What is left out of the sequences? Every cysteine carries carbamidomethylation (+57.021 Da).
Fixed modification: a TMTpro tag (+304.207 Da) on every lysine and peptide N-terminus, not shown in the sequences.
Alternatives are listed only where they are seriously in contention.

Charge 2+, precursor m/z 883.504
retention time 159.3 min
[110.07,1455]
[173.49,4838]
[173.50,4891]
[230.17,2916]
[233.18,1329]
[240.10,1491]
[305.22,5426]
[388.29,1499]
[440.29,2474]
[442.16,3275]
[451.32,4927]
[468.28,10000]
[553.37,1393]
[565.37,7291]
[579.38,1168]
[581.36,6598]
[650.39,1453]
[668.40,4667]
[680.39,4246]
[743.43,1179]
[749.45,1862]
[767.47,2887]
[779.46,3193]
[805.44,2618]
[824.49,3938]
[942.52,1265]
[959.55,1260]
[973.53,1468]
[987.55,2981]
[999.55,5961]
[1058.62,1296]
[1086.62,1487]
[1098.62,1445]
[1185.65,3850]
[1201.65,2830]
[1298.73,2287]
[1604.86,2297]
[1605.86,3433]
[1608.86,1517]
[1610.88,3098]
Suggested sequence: YISVGYVDNK
Reliability: very high
PTMs: only the fixed ones
Molecular formula: C69[13C]14H130N14[15N]4O23
Theoretical neutral mass: 1764.9907 Da
Bonds covered: 9 of 9
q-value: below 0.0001
Measured neutral mass: 1764.993 Da
Order not shown by the fragments: none
Fragment matches: intact tag = 305.22, a1 = 440.29, y1 = 451.32, b1 = 468.28, a2 = 553.37, y2 = 565.37, b2 = 581.36, b3-H2O = 650.39, b3 = 668.40, y3 = 680.39, b4-H2O = 749.45, b4 = 767.47, y4 = 779.46, b5 = 824.49, y5 = 942.52, b6 = 987.55, y6 = 999.55, a7 = 1058.62, b7 = 1086.62, y7 = 1098.62, y8 = 1185.65, b8 = 1201.65, y9 = 1298.73

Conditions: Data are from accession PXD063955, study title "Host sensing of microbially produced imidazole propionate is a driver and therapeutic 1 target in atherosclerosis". The sample under study is from Mus musculus. The peptides result from digestion with trypsin. Measured on Orbitrap Fusion (HCD).